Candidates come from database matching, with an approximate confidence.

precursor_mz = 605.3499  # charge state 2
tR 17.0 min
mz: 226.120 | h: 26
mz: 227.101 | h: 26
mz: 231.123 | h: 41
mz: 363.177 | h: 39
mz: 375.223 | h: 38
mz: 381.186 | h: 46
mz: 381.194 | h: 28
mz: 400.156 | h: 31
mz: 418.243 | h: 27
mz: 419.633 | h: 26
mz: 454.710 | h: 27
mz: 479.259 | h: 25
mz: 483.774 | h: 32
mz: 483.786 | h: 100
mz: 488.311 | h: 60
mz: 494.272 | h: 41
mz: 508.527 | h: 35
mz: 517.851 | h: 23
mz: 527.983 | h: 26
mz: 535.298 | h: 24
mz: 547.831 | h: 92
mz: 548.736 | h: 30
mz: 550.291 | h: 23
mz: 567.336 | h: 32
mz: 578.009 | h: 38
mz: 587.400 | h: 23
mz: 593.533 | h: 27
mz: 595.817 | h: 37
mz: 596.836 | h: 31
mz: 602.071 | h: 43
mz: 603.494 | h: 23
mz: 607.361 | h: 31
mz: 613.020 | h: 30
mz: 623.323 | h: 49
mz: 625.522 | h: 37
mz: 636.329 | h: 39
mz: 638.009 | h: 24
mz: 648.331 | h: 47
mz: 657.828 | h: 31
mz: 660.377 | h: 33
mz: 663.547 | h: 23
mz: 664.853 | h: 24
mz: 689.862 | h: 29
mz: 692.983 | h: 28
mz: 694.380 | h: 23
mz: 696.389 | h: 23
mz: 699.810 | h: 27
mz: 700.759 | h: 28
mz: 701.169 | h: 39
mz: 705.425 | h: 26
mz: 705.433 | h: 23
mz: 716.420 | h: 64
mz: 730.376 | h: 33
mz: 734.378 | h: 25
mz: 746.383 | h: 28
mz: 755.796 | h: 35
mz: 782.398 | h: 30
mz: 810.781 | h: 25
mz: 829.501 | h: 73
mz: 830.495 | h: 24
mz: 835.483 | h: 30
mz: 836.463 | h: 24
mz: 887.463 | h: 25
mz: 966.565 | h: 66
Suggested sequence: DKHIEVLIDK (prob. 99%)
Modifications: none | Chemical formula: C54H92N14O17 | Monoisotopic mass: 1208.6765 Da | Cleavages seen: 7 of 9 | Protein's organism: Mus musculus
Labelled peaks:
b2-H2O 226.120
b2-NH3 227.101
b3-H2O 363.177
y3 375.223
b3 381.186
b7^2+ 418.243
int. HIEV 479.259
y8^2+ 483.786
y4 488.311
b4 494.272
y9^2+ 547.831
prec-NH3^2+ 596.836
b5 623.323
y6 716.420
y7 829.501
b7 835.483
y8 966.565

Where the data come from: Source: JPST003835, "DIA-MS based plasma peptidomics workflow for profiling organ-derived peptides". Biological source: Mus musculus. Recorded for this sample: material: liver; extract: endogenous peptide extract. Peptides analyzed as is, no protease digest. The instrument in this experiment was timsTOF HT.